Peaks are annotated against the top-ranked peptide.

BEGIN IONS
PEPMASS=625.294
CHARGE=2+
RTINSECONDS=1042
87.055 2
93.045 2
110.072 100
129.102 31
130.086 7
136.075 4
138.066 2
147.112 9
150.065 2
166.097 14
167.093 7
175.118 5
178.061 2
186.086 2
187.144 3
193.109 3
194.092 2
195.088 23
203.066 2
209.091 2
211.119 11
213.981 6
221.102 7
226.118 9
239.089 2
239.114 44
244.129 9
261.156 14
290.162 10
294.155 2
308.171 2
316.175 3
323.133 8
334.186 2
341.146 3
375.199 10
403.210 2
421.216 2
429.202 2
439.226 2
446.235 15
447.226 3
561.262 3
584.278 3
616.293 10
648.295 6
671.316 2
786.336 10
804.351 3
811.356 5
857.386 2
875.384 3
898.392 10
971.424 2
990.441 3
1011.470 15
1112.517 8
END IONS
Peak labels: 147.11 = y1 | 261.16 = y2 | 375.20 = y3 | 446.24 = y4 | 561.26 = y5 | 648.30 = y6 | 811.36 = y7 | 898.39 = y8 | 1011.47 = y9 | 1112.52 = y10 | 239.11 = b2 | 439.23 = b4 | 804.35 = b7 | 875.38 = b8 | 129.10 = y1-H2O | 130.09 = y1-NH3 | 244.13 = y2-NH3 | 429.20 = y4-NH3 | 221.10 = b2-H2O | 334.19 = b3-H2O | 421.22 = b4-H2O | 584.28 = b5-H2O | 671.32 = b6-H2O | 786.34 = b7-H2O | 857.39 = b8-H2O | 971.42 = b9-H2O | 211.12 = a2 | 616.29 = precursor-H2O²⁺ | 186.09 = int AN | 203.07 = int SD | 87.06 = immonium N | 110.07 = immonium H | 136.08 = immonium Y
Likeliest peptide: HTLSYSDANNK
Confidence in the match: 0.99
PTMs: none
Elemental formula: C52H80N16O20
Theoretical neutral mass: 1248.5735 Da
Backbone bonds with an ion: 10 of 10
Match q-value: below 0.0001
Protein's organism: Dreissena polymorpha
Precursor neutral mass: 1248.573 Da
Order taken from the database: none

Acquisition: Taxonomy: Dreissena polymorpha. Proteogenomic study of zebra mussel hemolymph combining RNA-seq-derived protein databases with shotgun proteomics to discover immune proteins in hemocytes and plasma. Four hemolymph-derived protein samples were analysed. The protease used was trypsin. Acquisition instrument: Q Exactive.